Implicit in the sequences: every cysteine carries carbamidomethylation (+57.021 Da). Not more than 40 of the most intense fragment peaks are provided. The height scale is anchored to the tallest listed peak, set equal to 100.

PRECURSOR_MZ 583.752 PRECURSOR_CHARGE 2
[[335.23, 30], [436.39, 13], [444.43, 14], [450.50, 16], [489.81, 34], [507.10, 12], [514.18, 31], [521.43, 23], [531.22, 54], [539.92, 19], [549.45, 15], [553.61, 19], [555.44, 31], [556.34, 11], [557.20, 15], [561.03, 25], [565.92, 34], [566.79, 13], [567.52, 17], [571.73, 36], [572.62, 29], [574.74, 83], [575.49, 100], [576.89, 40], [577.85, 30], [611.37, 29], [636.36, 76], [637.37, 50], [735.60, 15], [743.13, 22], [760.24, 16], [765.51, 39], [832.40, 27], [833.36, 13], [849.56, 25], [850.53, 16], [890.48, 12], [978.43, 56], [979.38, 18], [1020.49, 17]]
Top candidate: GMENVDWGMK
ID confidence: 99%
Modifications: none
Calculated mass: 1165.4896 Da
Explained intensity: 44%
Bonds covered: 8 of 9
Residues the ladder does not order: G8-M9
Ion assignments:
[[335.23, 30] y3+, [436.39, 13] ?, [444.43, 14] ?, [450.50, 16] ?, [489.81, 34] y8++, [507.10, 12] ?, [514.18, 31] ?, [521.43, 23] y4+, [531.22, 54] b5+, [539.92, 19] ?, [549.45, 15] ?, [553.61, 19] ?, [555.44, 31] y9++, [556.34, 11] ?, [557.20, 15] ?, [561.03, 25] ?, [565.92, 34] ?, [566.79, 13] ?, [567.52, 17] ?, [571.73, 36] ?, [572.62, 29] ?, [574.74, 83] precursor-H2O++, [575.49, 100] ?, [576.89, 40] ?, [577.85, 30] ?, [611.37, 29] ?, [636.36, 76] y5+, [637.37, 50] ?, [735.60, 15] y6+, [743.13, 22] ?, [760.24, 16] ?, [765.51, 39] ?, [832.40, 27] b7+, [833.36, 13] b7+ iso1, [849.56, 25] y7+, [850.53, 16] y7+ iso1, [890.48, 12] ?, [978.43, 56] y8+, [979.38, 18] y8+ iso1, [1020.49, 17] b9+]

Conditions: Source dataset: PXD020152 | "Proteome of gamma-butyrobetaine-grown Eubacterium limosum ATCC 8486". Species: Eubacterium limosum. The sample was digested using trypsin. The instrument used was Orbitrap Fusion. Fragment tolerance: 0.5 m/z.